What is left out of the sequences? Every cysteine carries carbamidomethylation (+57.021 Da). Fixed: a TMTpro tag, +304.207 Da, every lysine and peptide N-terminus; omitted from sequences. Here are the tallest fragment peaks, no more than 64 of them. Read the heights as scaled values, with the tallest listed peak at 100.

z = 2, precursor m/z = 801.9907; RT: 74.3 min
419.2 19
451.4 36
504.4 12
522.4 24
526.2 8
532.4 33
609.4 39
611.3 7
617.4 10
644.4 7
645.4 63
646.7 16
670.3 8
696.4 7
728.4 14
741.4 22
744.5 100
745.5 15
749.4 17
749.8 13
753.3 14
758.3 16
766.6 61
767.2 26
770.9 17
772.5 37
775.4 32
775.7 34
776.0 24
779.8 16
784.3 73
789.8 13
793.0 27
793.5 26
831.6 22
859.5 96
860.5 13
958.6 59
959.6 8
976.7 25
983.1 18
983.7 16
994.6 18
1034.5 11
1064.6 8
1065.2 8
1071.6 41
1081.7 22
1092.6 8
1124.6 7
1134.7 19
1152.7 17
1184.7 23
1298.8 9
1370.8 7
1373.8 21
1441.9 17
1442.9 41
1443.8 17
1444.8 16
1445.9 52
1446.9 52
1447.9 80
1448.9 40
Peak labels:
- y1, 451.4
- y2, 522.4
- y3, 609.4
- y4, 772.5
- y5, 859.5
- y6, 958.6
- y7, 1071.6
- y8, 1184.7
- b1, 419.2
- b2, 532.4
- b3, 645.4
- b4, 744.5
- b5, 831.6
- b6, 994.6
- b7, 1081.7
- b8, 1152.7
- b6-H2O, 976.7
- b7-NH3, 1064.6
- b8-H2O, 1134.7
- a3, 617.4
- a8, 1124.6
- a2 or y2-H2O, 504.4
- precursor-H2O++, 793.0
- b4 isotope, 745.5
- y5 isotope, 860.5
- y6 isotope, 959.6
Rank 1: NLLVSYSAK 0.99
Error: +1.9 ppm
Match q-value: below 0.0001
Source protein: Aldehyde dehydrogenase (KY5_0560, A0A291Q245)
Location: 494-502
Neutral mass: 1601.967 Da
Residues the ladder does not order: none

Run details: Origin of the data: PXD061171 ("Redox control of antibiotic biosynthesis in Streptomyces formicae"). Source species: Streptomyces formicae. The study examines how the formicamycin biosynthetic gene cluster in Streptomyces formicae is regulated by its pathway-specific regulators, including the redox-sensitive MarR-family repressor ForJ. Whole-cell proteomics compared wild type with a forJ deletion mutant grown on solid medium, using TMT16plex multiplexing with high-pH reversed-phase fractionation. Sample details: material: whole-cell biomass; medium: SFM agar; time: 5 days growth. The digesting enzyme was trypsin. The fragmentation method was CID, and the measurements were made on Orbitrap Eclipse. Fragment masses are of low resolution, good to about 0.5 m/z.